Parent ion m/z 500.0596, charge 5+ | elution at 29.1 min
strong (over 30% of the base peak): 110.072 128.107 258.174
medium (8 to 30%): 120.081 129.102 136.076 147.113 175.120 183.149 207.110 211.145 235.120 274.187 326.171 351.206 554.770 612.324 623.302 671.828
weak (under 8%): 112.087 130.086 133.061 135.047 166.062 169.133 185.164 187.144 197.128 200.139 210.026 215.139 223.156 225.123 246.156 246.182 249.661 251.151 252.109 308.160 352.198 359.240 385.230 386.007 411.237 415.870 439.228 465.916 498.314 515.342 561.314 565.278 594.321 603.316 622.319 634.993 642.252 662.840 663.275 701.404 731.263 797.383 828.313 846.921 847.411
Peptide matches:
#1 [+42.0106]-LSTLHPIVNHPHYEDADLRAR: 99%
Mods: acetylation on the N-terminus; Calculated monoisotopic mass: 2495.2670 Da; Mass error: -2.1 ppm; Source protein: Probable C-mannosyltransferase DPY19L2 (DPY19L2, Q6NUT2); Protein's organism: Homo sapiens; Precursor neutral mass: 2495.262 Da; Residues whose order the peaks leave open: L1-H5, P6-I7, N9-H10, Y13-D15, A16-D17, L18-R19
Fragment assignments: 258.174 [y4++] | 110.072 [H immonium] | 128.107 [a1+] | 235.120 [int(HP)] | 136.076 [Y immonium] | 671.828 [y11++] | 183.149 [int(PI-CO)] | 554.770 [y9++] | 175.120 [y1+] | 351.206 [y6++] | 623.302 [y10++] | 211.145 [int(PI)] | 326.171 [b3-H2O+] | 634.993 [y16+++] | 439.228 [int(STLH)] | 515.342 [y4+] | 415.870 [y10+++] | 215.139 [a2+] | 251.151 [int(LH)] | 561.314 [int(PIVNH)] | 246.156 [y2+] | 225.123 [b2-H2O+] | 846.921 [y14++] | 249.661 [y4-NH3++] | 352.198 [int(TLH)] | 797.383 [y13++] | 642.252 [int(PHYED)] | 701.404 [y6+] | 385.230 [y3-NH3+] | 223.156 [int(LH-CO)] | 252.109 [int(NH)] | 498.314 [y4-NH3+] | 594.321 [b5+] | 112.087 [R-NH3 immonium]

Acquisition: The analysed material came from Homo sapiens. Conditions of this sample: material: ejaculated spermatozoa. Digestion of the proteins employed trypsin. For these spectra the fragmentation method was HCD.